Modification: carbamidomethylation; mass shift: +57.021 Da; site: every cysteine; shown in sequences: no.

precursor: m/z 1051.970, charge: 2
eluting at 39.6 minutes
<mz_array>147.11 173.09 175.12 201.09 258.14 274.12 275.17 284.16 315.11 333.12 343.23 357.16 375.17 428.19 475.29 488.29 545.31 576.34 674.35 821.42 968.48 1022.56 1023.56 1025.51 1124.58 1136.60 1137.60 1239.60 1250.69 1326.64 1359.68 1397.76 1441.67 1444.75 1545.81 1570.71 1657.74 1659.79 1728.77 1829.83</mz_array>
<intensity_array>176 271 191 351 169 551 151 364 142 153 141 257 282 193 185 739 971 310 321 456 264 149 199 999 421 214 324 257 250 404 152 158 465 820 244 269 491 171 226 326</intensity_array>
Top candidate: ICTASEDSDVGFFEGPPFK
Confidence in the match: 99%
PTMs: only the fixed ones
Chemical formula: C94H135N21O32S
Calculated monoisotopic mass: 2101.9303 Da
Intensity explained: 64%
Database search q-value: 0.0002
Measured neutral mass: 2101.925 Da
Fragment ions: y1 147.11, internal TA 173.09, b2 274.12, internal CTA 333.12, b3-H2O 357.16, b3 375.17, b4-H2O 428.19, y4 488.29, y5 545.31, y6 674.35, y7 821.42, y8 968.48, y9 1025.51, y10 1124.58, y11 1239.60, y12 1326.64, y13 1441.67, y14 1570.71, y15 1657.74, y16 1728.77, y17 1829.83

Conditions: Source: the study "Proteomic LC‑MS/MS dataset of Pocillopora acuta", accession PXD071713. Organism of origin: Pocillopora acuta. Recorded for this sample: material: whole larvae (pool of 10); time: planula larva. Digest: trypsin. Acquired on Q Exactive HF with HCD.